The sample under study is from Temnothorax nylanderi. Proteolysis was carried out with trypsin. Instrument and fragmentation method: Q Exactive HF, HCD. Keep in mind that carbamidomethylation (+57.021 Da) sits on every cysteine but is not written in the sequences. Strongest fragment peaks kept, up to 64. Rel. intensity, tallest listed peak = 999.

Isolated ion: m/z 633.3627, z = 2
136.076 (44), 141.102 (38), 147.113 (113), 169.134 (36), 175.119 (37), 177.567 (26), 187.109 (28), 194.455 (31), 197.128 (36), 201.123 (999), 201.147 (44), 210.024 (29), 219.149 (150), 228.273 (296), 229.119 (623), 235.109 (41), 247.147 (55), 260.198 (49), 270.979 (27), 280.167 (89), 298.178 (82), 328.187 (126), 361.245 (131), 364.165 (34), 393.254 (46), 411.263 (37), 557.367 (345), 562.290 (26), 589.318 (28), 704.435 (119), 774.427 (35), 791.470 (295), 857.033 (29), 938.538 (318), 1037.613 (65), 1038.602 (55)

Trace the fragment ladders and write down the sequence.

Precursor m/z 633.3627 at 2+ works out to 1264.711 Da neutral mass.

We read the y series from the C-terminus, starting from water plus a proton (19.018):
y1 147.113: +128.095 = K
y2 260.198: +113.085 = L/I
y3 361.245: +101.047 = T
y5 557.367: +196.122 = a gap that could be P + V
y6 704.435: +147.068 = F
y7 791.470: +87.035 = S
y8 938.538: +147.068 = F
y9 1037.613: +99.075 = V
Between the last y ion and the whole peptide (MH+): 228.11 = a gap that could be D + L/I, or E + V, or M + P, or N + N

b series (read from the N-terminus; start 1.007, a proton):
b2 229.119: +228.112 = a gap that could be D + L/I, or E + V, or M + P
b3 328.187: +99.068 = V
b5 562.290: +234.103 = a gap that could be A + Y, or F + S, or H + P

What the steps support is [228.112 Da]VFSF[196.122 Da]TLK; they leave the rest open. Read L as L or I.

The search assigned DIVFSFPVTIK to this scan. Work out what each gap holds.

The gap of 228.112 is DI, calculated 228.111.
The gap of 196.122 is PV, calculated 196.121.
Peptide mass: 1264.707 Da (calculated).

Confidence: 99%
Fragment matches: 147.113 (y1), 169.134 (int(PV-CO)), 197.128 (int(PV)), 201.123 (a2), 219.149 (int(VF-CO)), 229.119 (b2), 235.109 (int(FS)), 247.147 (int(VF)), 260.198 (y2), 280.167 (int(PVT-H2O)), 298.178 (int(PVT)), 328.187 (b3), 361.245 (y3), 411.263 (int(PVTI)), 557.367 (y5), 562.290 (b5), 704.435 (y6), 791.470 (y7), 938.538 (y8), 1037.613 (y9)